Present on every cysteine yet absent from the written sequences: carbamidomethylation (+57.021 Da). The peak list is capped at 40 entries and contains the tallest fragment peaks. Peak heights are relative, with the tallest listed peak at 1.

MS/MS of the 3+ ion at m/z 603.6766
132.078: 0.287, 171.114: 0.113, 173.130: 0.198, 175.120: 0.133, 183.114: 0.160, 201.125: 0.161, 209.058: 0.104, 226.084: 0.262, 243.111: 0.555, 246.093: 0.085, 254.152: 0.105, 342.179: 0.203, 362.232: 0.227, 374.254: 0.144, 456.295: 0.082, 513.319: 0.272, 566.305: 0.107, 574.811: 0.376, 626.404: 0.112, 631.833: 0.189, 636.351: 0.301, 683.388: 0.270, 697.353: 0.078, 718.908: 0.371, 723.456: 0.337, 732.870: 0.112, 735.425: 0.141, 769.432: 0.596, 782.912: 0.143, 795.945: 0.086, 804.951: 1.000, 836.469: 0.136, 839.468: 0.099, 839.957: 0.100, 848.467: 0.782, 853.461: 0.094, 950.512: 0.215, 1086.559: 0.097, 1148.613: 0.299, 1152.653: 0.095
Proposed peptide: LSATAGRPSGSTPLGPLAR
Confidence in the match: 99%
Modifications: none; Chemical formula: C77H133N25O25; Monoisotopic mass: 1807.9904 Da; Error: +9.7 ppm; Intensity explained: 58%; Bonds covered: 11 of 18; Protein: AT-rich interactive domain-containing protein 3B (ARID3B, Q8IVW6); Residues: 53-71
Annotated peaks:
132.078: 0.287 "n/a", 171.114: 0.113 "int. LG", 173.130: 0.198 "a2", 175.120: 0.133 "y1", 183.114: 0.160 "b2-H2O", 201.125: 0.161 "b2", 209.058: 0.104 "n/a", 226.084: 0.262 "n/a", 243.111: 0.555 "n/a", 246.093: 0.085 "n/a", 254.152: 0.105 "b3-H2O", 342.179: 0.203 "n/a", 362.232: 0.227 "y7^2", 374.254: 0.144 "n/a", 456.295: 0.082 "y4", 513.319: 0.272 "y5", 566.305: 0.107 "n/a", 574.811: 0.376 "n/a", 626.404: 0.112 "y6", 631.833: 0.189 "n/a", 636.351: 0.301 "n/a", 683.388: 0.270 "y14^2", 697.353: 0.078 "n/a", 718.908: 0.371 "y15^2", 723.456: 0.337 "y7", 732.870: 0.112 "n/a", 735.425: 0.141 "n/a", 769.432: 0.596 "y16^2", 782.912: 0.143 "n/a", 795.945: 0.086 "y17-H2O^2", 804.951: 1.000 "y17^2", 836.469: 0.136 "n/a", 839.468: 0.099 "y18-H2O^2", 839.957: 0.100 "y18-NH3^2", 848.467: 0.782 "y18^2", 853.461: 0.094 "n/a", 950.512: 0.215 "n/a", 1086.559: 0.097 "b12", 1148.613: 0.299 "n/a", 1152.653: 0.095 "y12"

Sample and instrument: Species: Homo sapiens. Note that fragmentation was by HCD.